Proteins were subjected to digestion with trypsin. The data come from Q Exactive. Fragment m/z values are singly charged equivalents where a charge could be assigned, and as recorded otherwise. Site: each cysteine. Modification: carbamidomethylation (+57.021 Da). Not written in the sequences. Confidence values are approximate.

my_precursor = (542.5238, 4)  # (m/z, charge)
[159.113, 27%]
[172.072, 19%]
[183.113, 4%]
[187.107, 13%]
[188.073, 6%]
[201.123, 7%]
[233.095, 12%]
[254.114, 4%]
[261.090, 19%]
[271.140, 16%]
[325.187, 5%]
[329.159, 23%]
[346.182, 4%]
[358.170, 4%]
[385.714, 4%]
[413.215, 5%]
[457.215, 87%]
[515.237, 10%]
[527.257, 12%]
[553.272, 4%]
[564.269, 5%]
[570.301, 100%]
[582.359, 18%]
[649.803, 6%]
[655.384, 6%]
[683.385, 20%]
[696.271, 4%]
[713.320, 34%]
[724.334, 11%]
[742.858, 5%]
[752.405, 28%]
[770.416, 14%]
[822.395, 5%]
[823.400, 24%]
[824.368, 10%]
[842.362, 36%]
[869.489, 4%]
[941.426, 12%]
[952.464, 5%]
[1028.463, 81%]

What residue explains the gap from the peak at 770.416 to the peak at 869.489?
The residue mass of valine (V) is 99.068, which matches the gap of 99.073.

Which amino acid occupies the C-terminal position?
Lysine, written K.

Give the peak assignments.
ion	m/z
y3	413.215
y4	527.257
y6	713.320
y7	842.362
y8	941.426
y9	1028.463
y10++	564.269
y12++	649.803
y14++	742.858
b3	329.159
b4	457.215
b5	570.301
b6	683.385
b7	770.416
b7++	385.714
b8	869.489
y7-H2O	824.368
b5-NH3	553.272
b7-H2O	752.405
int SV-CO	159.113
int NG	172.072
int LS-H2O	183.113
int SV	187.107
int LS	201.123
int VNG	271.140
int SVNG	358.170

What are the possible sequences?
  RGDQLLSVNGVSVEGENHEK (0.99)

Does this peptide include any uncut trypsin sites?
missed=1; after R1.